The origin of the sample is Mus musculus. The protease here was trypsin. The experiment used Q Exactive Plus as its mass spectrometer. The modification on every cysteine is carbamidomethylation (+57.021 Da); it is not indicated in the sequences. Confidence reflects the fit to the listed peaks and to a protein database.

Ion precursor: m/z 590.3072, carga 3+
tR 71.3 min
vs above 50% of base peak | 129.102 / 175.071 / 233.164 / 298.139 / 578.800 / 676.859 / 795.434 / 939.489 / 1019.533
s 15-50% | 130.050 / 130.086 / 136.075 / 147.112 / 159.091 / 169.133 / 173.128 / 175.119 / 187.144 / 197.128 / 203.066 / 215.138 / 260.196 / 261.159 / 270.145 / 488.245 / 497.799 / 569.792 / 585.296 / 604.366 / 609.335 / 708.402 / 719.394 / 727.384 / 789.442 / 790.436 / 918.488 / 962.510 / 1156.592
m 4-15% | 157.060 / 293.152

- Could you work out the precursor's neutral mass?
  1767.900 Da, obtained as 3 × (m/z − 1.00728).

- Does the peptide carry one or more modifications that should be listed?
  No modification to report.

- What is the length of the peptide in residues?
  It has 18 residues.

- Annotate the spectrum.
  {"y1+": 147.112, "y2+": 260.196, "y6+": 604.366, "y7+": 719.394, "y8+": 790.436, "y10+": 962.510, "y11+": 1019.533, "y12+": 1156.592, "y12++": 578.800, "y14++": 676.859, "y15++": 727.384, "b2+": 203.066, "y1-H2O+": 129.102, "y1-NH3+": 130.086, "y4-NH3++": 215.138, "y12-H2O++": 569.792, "b3-H2O+": 298.139, "a2+": 175.071, "int PV-CO": 169.133, "int PV": 197.128}

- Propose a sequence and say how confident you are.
  DSLTPVHGTAADSASVLK (confidence 99%)

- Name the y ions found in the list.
  y1, y2, y6, y7, y8, y10, y11, y12, y14 and y15.

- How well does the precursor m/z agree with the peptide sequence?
  Expected m/z 590.3074; deviation -0.3 ppm.

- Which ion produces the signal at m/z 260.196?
  What appears at m/z 260.196 is y2+, namely the last 2 residues (LK), charge 1+.